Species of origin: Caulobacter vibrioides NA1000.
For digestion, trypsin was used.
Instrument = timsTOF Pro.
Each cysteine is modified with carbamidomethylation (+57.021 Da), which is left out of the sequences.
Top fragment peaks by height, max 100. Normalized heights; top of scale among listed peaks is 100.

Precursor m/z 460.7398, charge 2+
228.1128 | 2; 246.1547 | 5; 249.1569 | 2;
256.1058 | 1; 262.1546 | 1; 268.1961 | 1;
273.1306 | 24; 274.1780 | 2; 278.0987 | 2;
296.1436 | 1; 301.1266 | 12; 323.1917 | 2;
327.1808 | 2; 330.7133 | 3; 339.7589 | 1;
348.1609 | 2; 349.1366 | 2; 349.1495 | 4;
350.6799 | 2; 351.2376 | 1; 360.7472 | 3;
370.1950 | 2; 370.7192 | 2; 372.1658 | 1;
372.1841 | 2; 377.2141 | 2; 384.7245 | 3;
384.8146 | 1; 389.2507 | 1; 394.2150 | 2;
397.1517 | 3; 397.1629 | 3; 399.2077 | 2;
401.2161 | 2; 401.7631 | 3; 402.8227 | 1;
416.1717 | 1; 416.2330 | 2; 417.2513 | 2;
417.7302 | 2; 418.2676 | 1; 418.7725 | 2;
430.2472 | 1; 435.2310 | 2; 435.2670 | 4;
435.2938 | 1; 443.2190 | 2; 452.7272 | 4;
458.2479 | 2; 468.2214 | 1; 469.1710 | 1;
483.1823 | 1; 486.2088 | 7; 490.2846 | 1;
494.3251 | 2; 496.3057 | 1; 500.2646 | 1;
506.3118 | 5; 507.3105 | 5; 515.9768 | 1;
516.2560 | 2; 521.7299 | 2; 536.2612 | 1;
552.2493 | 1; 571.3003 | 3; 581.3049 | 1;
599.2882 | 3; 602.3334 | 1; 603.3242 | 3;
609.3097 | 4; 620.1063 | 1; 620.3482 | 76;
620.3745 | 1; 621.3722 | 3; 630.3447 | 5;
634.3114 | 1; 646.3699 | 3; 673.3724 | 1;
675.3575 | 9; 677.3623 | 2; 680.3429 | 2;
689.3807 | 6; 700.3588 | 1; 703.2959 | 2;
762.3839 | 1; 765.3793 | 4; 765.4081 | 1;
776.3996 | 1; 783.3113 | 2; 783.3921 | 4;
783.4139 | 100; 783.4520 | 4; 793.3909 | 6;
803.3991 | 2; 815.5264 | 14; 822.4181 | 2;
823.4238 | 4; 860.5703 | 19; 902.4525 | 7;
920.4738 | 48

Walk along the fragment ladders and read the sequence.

Converting the precursor at m/z 460.7398 (2+) to neutral mass gives 919.465 Da.

Reading the y ions from the C-terminus, with water plus a proton (19.018) as the start:
y? 435.2670: +416.2492 = a gap that this step does not resolve
y? 506.3118: +71.0448 = A
y? 620.3482: +114.0364 = N
y? 783.4139: +163.0657 = Y
The last y ion falls 137.06 short of MH+, which corresponds to H

b ions, from the N-terminus, starting at a proton (1.007):
b2 301.1266: +300.1193 = possibly H + Y, or N + W
b4 486.2088: +185.0822 = possibly A + N, or G + Q
b5 599.2882: +113.0794 = L/I
Last b ion to whole peptide (MH+, less water): 303.17 = possibly F + R

Partial sequence: HYNAL<303.17>. L is written for L/I.

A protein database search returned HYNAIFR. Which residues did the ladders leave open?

FR weighs 303.170, for the gap of 303.17.
Whole peptide: calculated 919.466 Da, measured 919.465.

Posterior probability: 95%
Labelled peaks:
273.1306,a2
301.1266,b2
349.1495,int. YNA
397.1629,b3-H2O
435.2670,y3
486.2088,b4
506.3118,y4
599.2882,b5
603.3242,y5-NH3
620.3482,y5
783.4139,y6
920.4738,precursor